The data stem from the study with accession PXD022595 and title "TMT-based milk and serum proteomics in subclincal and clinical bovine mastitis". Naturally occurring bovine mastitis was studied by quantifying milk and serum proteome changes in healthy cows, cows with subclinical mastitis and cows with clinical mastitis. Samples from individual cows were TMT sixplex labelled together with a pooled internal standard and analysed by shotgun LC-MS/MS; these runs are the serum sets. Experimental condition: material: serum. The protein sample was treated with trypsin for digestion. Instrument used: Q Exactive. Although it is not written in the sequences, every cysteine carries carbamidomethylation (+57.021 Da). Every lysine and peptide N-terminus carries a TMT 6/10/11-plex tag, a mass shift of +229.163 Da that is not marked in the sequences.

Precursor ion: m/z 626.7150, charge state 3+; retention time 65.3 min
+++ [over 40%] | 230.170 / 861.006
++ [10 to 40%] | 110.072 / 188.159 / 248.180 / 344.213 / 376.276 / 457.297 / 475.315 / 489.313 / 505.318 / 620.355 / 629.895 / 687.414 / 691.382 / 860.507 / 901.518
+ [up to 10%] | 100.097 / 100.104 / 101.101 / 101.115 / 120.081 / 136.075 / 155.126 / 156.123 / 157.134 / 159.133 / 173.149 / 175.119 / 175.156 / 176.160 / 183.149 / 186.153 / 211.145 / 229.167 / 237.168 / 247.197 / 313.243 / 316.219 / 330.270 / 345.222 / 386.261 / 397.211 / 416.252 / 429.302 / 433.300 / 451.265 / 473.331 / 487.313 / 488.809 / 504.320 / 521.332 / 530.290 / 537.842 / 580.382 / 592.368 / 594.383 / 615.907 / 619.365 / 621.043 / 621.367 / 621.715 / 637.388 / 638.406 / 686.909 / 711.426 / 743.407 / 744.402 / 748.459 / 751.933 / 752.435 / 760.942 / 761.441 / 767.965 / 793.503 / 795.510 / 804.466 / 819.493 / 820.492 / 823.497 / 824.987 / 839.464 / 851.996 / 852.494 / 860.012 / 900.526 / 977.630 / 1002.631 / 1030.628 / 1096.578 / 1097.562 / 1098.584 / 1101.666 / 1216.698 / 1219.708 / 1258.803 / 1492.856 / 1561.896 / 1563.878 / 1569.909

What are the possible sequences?
1. NLYKPLADEK | near certain

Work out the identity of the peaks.
230.170 [intact tag], 901.518 [y6], 505.318 [y2], 344.213 [b1], 489.313 [b4++], 620.355 [b3], 376.276 [y1], 457.297 [b2], 687.414 [b8++], 691.382 [y4], 629.895 [b7++], 429.302 [a2], 594.383 [b6++], 711.426 [y8++], 316.219 [a1], 767.965 [y9++], 621.043 [precursor-NH3+++], 804.466 [y5], 592.368 [a3], 136.075 [immonium Y], 752.435 [b9++ isotope], 183.149 [internal PL-CO], 751.933 [b9++], 211.145 [internal PL], 521.332 [internal YK], 537.842 [b5++], 397.211 [internal PLAD], 451.265 [y6++], 1258.803 [b7]

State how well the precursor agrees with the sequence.
Taking 626.7150 as the calculated m/z, the error equals 0.0 ppm.

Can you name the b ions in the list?
b1, b2, b3, b4, b5, b6, b7, b8 and b9.

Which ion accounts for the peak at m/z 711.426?
The signal at m/z 711.426 is annotated y8++: the last 8 residues (YKPLADEK), charge 2+.

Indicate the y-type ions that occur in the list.
y1, y2, y4, y5, y6, y8 and y9.